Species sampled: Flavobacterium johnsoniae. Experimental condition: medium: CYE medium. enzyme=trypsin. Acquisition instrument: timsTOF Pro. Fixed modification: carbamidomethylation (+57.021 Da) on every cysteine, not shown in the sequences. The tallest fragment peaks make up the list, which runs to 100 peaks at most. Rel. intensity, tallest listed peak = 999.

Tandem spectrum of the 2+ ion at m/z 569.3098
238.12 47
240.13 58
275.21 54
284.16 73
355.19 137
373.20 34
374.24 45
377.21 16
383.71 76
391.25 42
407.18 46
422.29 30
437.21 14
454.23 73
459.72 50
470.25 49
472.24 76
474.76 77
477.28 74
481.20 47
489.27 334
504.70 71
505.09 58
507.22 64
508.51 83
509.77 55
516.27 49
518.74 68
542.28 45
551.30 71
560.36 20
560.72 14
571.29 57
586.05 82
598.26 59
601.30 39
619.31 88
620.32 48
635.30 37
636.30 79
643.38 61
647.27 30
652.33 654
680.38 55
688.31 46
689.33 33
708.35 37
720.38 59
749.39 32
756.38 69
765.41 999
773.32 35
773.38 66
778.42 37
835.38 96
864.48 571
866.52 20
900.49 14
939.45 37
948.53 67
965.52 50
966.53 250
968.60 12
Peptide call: ATTVLYDNLK
Conf.: firm, 99%
Mods: none
Formula: C51H84N12O17
Monoisotopic mass: 1136.6077 Da
Share of listed intensity explained: 48%
Cleavages seen: 6 of 9
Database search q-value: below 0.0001
Protein match: AsmA-like C-terminal region (SAMN05444388_101196, A0A1M5G061)
Taxon: Flavobacterium johnsoniae
Labelled peaks:
- y3, 374.24
- y4-NH3, 472.24
- y8-NH3^2, 474.76
- y4, 489.27
- y5-NH3, 635.30
- y5, 652.33
- y6, 765.41
- y7, 864.48
- y8, 965.52